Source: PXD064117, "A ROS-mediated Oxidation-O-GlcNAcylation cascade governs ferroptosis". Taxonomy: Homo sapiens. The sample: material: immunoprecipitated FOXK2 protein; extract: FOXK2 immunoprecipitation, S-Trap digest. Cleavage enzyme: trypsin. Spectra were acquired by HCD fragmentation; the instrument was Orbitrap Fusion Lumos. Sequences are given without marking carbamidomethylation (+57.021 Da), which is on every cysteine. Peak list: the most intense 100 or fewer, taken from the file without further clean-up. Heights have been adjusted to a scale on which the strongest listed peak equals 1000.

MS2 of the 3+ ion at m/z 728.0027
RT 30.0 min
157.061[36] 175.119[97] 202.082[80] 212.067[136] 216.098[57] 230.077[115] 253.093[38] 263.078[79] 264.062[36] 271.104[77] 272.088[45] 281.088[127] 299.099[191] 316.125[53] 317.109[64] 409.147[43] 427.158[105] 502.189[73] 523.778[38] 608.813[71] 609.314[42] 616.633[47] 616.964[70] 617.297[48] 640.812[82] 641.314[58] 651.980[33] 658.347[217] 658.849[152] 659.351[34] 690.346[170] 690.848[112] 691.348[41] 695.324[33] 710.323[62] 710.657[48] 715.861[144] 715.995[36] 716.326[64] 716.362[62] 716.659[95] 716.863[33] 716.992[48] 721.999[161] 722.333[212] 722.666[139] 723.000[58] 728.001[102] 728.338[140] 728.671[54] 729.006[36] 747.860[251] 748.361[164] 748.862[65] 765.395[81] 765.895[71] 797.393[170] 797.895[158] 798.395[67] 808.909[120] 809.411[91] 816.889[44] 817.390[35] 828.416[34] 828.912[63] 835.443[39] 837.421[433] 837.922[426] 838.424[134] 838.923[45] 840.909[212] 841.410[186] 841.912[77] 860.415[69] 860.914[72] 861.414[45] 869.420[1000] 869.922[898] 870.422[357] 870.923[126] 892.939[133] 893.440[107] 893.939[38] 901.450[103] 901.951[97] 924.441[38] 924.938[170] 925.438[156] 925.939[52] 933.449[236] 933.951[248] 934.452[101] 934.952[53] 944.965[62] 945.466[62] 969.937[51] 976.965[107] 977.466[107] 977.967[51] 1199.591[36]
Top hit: (+27.99)-NSSQGSVDVSM(+15.99)GHSSFISRR, probability 90%
Elemental formula: C87H140N30O34S
Calculated mass: 2180.9869 Da
Precursor error: -0.3 ppm
Explained intensity: 86%
Bonds covered: 10 of 19
Organism: Homo sapiens
Observed mass: 2180.986 Da
Peak identities: 175.119 y1, 202.082 a2, 212.067 b2-H2O, 216.098 internal SQ, 230.077 b2, 299.099 b3-H2O, 317.109 b3, 427.158 b4-H2O, 502.189 b5, 523.778 y9²⁺, 608.813 y11-CH4SO²⁺, 609.314 y11-CH4SO²⁺ 13C, 640.812 y11²⁺, 641.314 y11²⁺ 13C, 658.347 y12-CH4SO²⁺, 658.849 y12-CH4SO²⁺ 13C, 659.351 y12-CH4SO²⁺ 13C2, 690.346 y12²⁺, 690.848 y12²⁺ 13C, 691.348 y12²⁺ 13C2, 715.861 y13-CH4SO²⁺, 716.362 y13-CH4SO²⁺ 13C, 716.863 y13-CH4SO²⁺ 13C2, 721.999 precursor-H2O³⁺, 722.333 precursor-H2O³⁺ 13C, 722.666 precursor-H2O³⁺ 13C2, 723.000 precursor-H2O³⁺ 13C3, 728.001 precursor³⁺, 728.338 precursor³⁺ 13C, 728.671 precursor³⁺ 13C2, 729.006 precursor³⁺ 13C3, 747.860 y13²⁺, 748.361 y13²⁺ 13C, 748.862 y13²⁺ 13C2, 765.395 y14-CH4SO²⁺, 765.895 y14-CH4SO²⁺ 13C, 797.393 y14²⁺, 797.895 y14²⁺ 13C, 798.395 y14²⁺ 13C2, 808.909 y15-CH4SO²⁺, 809.411 y15-CH4SO²⁺ 13C, 835.443 y7-NH3, 837.421 y16-CH4SO²⁺, 837.922 y16-CH4SO²⁺ 13C, 838.424 y16-CH4SO²⁺ 13C2, 838.923 y16-CH4SO²⁺ 13C3, 840.909 y15²⁺, 841.410 y15²⁺ 13C, 841.912 y15²⁺ 13C2, 860.415 y16-H2O²⁺, 860.914 y16-H2O²⁺ 13C, 861.414 y16-H2O²⁺ 13C2, 869.420 y16²⁺, 869.922 y16²⁺ 13C, 870.422 y16²⁺ 13C2, 870.923 y16²⁺ 13C3, 901.450 y17-CH4SO²⁺, 901.951 y17-CH4SO²⁺ 13C, 924.441 y17-H2O²⁺, 924.938 y17-NH3²⁺, 925.438 y17-NH3²⁺ 13C, 925.939 y17-NH3²⁺ 13C2, 933.449 y17²⁺, 933.951 y17²⁺ 13C, 934.452 y17²⁺ 13C2, 934.952 y17²⁺ 13C3, 944.965 y18-CH4SO²⁺, 945.466 y18-CH4SO²⁺ 13C, 976.965 y18²⁺, 977.466 y18²⁺ 13C, 977.967 y18²⁺ 13C2